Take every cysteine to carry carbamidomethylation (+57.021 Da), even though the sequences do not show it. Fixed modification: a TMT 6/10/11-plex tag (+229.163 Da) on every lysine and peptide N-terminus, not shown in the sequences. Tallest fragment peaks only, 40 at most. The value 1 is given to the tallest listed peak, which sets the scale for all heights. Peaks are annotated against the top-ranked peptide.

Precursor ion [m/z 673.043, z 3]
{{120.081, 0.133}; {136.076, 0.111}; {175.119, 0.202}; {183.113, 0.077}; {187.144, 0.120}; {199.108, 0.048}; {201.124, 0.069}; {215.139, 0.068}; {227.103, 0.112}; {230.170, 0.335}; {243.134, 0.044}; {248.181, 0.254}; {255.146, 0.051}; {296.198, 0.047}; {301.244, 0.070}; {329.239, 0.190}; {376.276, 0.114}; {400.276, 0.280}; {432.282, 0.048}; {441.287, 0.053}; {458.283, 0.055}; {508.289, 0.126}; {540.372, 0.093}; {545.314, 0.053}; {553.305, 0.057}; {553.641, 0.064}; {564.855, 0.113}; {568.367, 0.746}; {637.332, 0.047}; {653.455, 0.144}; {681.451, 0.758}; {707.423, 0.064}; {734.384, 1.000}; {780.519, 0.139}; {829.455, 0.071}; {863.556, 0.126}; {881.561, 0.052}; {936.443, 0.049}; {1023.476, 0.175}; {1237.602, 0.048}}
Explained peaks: 175.119 y1, 508.289 y4, 637.332 y5, 734.384 y6, 936.443 y8, 1023.476 y9, 1237.602 y11, 329.239 b1, 400.276 b2, 568.367 b4, 681.451 b5, 780.519 b6, 881.561 b7, 863.556 b7-H2O, 301.244 a1, 540.372 a4, 653.455 a5, 183.113 VT-H2O internal, 187.144 TL-CO internal, 199.108 PE-CO internal, 201.124 VT internal, 215.139 TL internal, 227.103 PE internal, 120.081 imm F, 230.170 cleaved tag
Top hit: VAPALVTLSSDPEFSVR
Confidence in the match: 99%
Modifications: only the fixed ones
Molecular formula: C88[13C]4H150N21[15N]O28
Calculated mass: 2016.1094 Da
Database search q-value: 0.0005
From protein: RAB11-binding protein RELCH (RELCH, Q9P260)
Location: 1004-1020
Measured neutral mass: 2016.107 Da
Stretches of unproven order: P3-A4, S10-D11, F14-V16

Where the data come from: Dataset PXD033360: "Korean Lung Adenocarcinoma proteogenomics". The sample originates from Homo sapiens. Experimental condition: material: lung tissue; clinical group: never-smoker lung adenocarcinoma without EGFR or ALK alteration; extract: tryptic peptides, high-pH reversed-phase fraction, global proteome; fraction: 7. Proteolysis: trypsin. The spectra come from Q Exactive, and fragmentation was by HCD.